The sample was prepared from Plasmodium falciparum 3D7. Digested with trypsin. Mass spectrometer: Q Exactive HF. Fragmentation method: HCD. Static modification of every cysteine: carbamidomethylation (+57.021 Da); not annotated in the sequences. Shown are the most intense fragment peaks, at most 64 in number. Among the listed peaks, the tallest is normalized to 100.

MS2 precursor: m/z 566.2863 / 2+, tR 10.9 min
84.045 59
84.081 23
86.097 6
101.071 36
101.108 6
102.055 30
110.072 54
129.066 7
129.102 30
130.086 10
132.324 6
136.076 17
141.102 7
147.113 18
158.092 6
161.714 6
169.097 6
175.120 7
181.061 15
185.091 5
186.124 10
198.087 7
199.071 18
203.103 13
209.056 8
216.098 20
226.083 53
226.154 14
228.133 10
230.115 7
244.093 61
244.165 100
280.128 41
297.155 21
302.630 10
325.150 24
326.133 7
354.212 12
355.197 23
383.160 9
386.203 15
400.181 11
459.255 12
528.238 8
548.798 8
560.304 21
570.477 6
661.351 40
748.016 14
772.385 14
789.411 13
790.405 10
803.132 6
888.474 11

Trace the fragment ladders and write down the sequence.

Precursor m/z = 566.2863, charge = 2+, neutral mass = 1130.558 Da.

Here is the y series, read from the C-terminus and starting from water plus a proton (19.018):
y1 147.113: +128.095 = K
y2 244.165: +97.052 = P
y4 459.255: +215.090 = a gap that fits N + T, or Q + S (order open)
y5 560.304: +101.049 = T
y6 661.351: +101.047 = T
y7 789.411: +128.060 = Q
y8 888.474: +99.063 = V
Spacing between the final y ion and MH+: 243.09 = a gap that fits D + Q, or E + N, or G + W (order open)

These steps get as far as {243.09}VQTT{215.090}PK, leaving the gaps open.

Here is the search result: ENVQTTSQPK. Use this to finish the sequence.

243.09 Da is EN, whose residues add up to 243.086.
215.090 Da is SQ, whose residues add up to 215.091.
The peptide's calculated mass is 1130.557 Da.

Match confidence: 99%
Annotation: imm(E-H2O) at 84.045, imm(K-NH3) at 84.081, imm(Q) at 101.071, imm(K) at 101.108, a1+ at 102.055, y1-H2O+ at 129.102, y1-NH3+ at 130.086, y1+ at 147.113, int. TT-H2O at 185.091, int. TT at 203.103, a2+ at 216.098, b2-H2O+ at 226.083, y2-H2O+ at 226.154, int. VQ at 228.133, int. QT at 230.115, b2+ at 244.093, y2+ at 244.165, b3-H2O+ at 325.150, b3-NH3+ at 326.133, y3-H2O+ at 354.212, y3-NH3+ at 355.197, y7-H2O++ at 386.203, y4+ at 459.255, y5+ at 560.304, y6+ at 661.351, y7-NH3+ at 772.385, y7+ at 789.411, y8+ at 888.474